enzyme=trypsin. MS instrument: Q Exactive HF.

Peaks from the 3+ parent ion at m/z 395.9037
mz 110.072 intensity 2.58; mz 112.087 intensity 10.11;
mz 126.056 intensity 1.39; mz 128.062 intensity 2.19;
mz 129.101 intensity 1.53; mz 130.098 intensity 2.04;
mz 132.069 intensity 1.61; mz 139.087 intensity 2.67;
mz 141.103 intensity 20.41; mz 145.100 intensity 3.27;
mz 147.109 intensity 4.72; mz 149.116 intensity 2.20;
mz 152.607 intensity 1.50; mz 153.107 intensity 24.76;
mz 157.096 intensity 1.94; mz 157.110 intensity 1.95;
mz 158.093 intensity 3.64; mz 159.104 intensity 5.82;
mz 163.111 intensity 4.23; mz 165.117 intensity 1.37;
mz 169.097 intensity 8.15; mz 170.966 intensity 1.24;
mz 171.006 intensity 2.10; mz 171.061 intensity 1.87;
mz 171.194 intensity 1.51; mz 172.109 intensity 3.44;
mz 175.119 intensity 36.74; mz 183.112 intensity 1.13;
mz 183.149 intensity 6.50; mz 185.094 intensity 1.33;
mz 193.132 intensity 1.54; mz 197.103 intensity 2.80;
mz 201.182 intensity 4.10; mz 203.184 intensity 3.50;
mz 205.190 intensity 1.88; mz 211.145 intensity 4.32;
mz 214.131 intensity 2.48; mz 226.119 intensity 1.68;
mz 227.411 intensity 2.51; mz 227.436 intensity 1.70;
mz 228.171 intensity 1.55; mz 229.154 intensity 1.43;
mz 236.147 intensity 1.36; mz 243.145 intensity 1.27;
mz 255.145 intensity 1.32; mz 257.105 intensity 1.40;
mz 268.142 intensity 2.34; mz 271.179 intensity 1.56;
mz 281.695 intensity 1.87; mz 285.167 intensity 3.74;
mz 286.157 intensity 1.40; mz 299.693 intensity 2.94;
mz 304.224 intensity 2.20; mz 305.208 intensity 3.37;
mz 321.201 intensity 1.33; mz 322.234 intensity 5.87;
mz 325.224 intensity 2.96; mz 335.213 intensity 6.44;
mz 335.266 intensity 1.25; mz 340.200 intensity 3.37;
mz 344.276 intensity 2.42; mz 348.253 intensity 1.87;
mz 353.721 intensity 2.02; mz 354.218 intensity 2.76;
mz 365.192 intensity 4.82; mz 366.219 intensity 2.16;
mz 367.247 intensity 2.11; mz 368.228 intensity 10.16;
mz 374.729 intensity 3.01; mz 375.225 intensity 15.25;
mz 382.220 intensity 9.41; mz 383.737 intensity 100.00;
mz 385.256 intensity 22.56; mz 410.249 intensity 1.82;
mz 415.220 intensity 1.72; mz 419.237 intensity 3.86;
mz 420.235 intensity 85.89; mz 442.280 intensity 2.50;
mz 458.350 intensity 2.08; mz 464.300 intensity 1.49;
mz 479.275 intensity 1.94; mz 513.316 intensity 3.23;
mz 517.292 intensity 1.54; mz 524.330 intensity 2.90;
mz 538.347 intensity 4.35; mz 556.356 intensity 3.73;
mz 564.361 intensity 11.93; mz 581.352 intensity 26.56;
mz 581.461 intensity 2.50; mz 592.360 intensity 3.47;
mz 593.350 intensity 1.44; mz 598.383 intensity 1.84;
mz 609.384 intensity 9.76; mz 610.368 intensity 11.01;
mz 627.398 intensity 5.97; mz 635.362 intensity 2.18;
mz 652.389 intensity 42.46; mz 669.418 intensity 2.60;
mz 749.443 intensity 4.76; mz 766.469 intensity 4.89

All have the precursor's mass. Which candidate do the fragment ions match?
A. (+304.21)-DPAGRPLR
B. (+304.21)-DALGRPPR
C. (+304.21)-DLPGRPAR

Result: A, (+304.21)-DPAGRPLR. Matched b and y ion counts: 12 for A, 4 for B and 5 for C.

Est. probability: 0.99
Identified fragments:
112.09,immonium R-NH3
141.10,internal PA-CO
157.11,y1-H2O
158.09,y1-NH3
169.10,internal PA
175.12,y1
183.15,internal PL-CO
193.13,y3^2
211.15,internal PL
214.13,internal GR
226.12,internal PAG
271.18,y4^2
285.17,internal AGR
299.69,y5^2
335.21,y6^2
367.25,y3-H2O
368.23,y3-NH3
375.23,y7-NH3^2
382.22,internal PAGR
383.74,y7^2
385.26,y3
420.24,b1
479.28,internal PAGRP
517.29,b2
524.33,y4-NH3
581.35,y5-NH3
592.36,internal PAGRPL
593.35,prec^2
598.38,y5
652.39,y6-NH3
669.42,y6
749.44,y7-NH3
766.47,y7